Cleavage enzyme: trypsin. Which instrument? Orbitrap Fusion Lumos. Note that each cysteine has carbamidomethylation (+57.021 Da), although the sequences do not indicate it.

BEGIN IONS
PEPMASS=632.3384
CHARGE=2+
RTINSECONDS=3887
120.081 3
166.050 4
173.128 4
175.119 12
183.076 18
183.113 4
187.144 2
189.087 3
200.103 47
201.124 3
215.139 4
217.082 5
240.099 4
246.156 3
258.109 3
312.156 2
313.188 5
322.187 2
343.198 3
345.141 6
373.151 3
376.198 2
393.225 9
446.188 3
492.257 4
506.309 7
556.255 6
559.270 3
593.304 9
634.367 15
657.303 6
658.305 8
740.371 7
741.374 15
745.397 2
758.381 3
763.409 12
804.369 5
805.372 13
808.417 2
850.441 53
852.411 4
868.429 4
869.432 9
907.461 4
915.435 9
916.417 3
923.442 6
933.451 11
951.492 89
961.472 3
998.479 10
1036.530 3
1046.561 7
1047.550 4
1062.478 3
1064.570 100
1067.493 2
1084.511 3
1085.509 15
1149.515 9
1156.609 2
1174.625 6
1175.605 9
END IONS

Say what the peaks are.
y1 +R at 175.119 | y2 +A at 246.156 | y3 +F at 393.225 | y4 +I at 506.309 | y5 +Q at 634.367 | y6 +E at 763.409 | y7 +S at 850.441 | y8 +T at 951.492 | y9 +L at 1064.570 | b2 +AQ at 200.103 | b3 +L at 313.188 | y3-17 at 376.198 | y6-18 at 745.397 | y9-18 at 1046.561 | y9-17 at 1047.550 | y10-18 at 1174.625 | y10-17 at 1175.605 | b2-17 at 183.076 | int LT-28 at 187.144 | int TS at 189.087 | int LT at 215.139 | int SE at 217.082 | int EQ-18 at 240.099 | int EQ at 258.109 | int QLT at 343.198 | int SEQ at 345.141 | int TSEQ at 446.188 | imm(F) at 120.081

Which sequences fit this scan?
AQLTSEQIFAR
Estimated probability: 99%
Competing matches: nothing close